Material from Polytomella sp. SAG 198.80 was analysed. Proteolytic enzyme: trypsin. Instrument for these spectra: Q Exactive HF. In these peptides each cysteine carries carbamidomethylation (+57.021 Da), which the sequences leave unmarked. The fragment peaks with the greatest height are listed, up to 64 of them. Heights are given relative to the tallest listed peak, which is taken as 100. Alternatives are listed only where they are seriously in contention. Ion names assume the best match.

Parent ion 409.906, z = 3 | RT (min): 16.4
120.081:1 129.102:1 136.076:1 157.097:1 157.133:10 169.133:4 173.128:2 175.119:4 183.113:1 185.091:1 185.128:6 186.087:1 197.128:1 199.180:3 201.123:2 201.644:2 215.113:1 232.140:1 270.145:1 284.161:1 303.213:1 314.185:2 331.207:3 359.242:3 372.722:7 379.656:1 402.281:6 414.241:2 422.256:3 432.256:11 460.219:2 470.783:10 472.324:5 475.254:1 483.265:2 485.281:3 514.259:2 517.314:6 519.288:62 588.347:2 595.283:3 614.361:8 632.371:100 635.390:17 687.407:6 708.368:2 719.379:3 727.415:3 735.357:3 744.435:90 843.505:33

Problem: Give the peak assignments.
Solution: 175.119 = y1 +R | 303.213 = y2 +K | 402.281 = y3 +V | 201.644 = y3^2 | 517.314 = y4 +D | 744.435 = y7 +GGL | 372.722 = y7^2 | 843.505 = y8 +V | 422.256 = y8^2 | 470.783 = y9^2 +P | 201.123 = b2 +LS | 727.415 = y7-17 | 183.113 = b2-18 | 270.145 = b3-18 | 173.128 = a2 | 284.161 = int(SPV)

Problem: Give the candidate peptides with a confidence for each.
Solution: LSSPVGGLDVKR
Reliability: 0.99

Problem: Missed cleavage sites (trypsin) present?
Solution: Total missed: 1 (after K11).

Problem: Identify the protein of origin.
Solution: 60S ribosomal protein L7 (PPAR00522_LOCUS6996, A0A7S0YHE6, Polytomella parva), residues 204 to 215.